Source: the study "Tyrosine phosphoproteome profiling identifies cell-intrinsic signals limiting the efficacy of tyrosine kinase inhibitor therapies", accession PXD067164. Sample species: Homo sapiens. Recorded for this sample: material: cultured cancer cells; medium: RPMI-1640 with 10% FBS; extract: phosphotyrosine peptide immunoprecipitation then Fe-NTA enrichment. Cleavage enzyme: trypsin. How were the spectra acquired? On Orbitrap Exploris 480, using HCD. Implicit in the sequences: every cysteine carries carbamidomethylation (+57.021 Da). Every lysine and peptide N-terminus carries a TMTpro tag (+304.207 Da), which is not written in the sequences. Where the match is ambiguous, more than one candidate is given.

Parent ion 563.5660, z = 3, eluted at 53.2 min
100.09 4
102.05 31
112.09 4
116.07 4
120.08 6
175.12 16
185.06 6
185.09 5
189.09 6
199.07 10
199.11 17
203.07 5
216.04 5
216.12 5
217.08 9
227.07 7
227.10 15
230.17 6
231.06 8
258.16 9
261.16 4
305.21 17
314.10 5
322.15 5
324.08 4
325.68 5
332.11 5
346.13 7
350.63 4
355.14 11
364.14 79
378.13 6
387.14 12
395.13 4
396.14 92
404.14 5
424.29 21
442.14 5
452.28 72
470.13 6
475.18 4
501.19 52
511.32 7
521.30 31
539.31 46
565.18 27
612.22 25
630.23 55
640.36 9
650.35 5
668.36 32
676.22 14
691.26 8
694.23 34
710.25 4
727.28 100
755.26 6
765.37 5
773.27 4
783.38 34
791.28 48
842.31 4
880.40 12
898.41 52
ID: FSEDDPEY[+79.9663]M[+15.9949]R - very high, 99%
Modifications: phosphorylation on Y8 and oxidation on M9; Molecular formula: C63[13C]7H103N14[15N]2O28PS; Calculated monoisotopic mass: 1687.6762 Da; Precursor error: +0.0 ppm; Bonds covered: 9 of 9; Observed mass: 1687.676 Da
Annotated peaks:
  175.12 y1 +R
  322.15 y2 +M[+15.9949]
  565.18 y3 +Y[+79.9663]
  694.23 y4 +E
  791.28 y5 +P
  396.14 y5(2+)
  452.28 b1 +F
  539.31 b2 +S
  668.36 b3 +E
  783.38 b4 +D
  898.41 b5 +D
  258.16 y2-CH4SO
  501.19 y3-CH4SO
  630.23 y4-CH4SO
  676.22 y4-H2O
  727.28 y5-CH4SO
  773.27 y5-H2O
  364.14 y5-CH4SO(2+)
  387.14 y5-H2O(2+)
  842.31 y6-CH4SO
  521.30 b2-H2O
  650.35 b3-H2O
  765.37 b4-H2O
  880.40 b5-H2O
  424.29 a1
  511.32 a2
  640.36 a3
  189.09 internal-SE-CO
  199.07 internal-SE-H2O
  199.11 internal-PE-CO
  203.07 internal-DD-CO
  217.08 internal-SE
  227.10 internal-PE
  231.06 internal-DD
  314.10 internal-SED-H2O
  332.11 internal-SED
  470.13 internal-PEY[+79.9663]
  102.05 imm. E
  112.09 imm. R-NH3
  120.08 imm. F
  216.04 imm. Y(ph)
  305.21 intact tag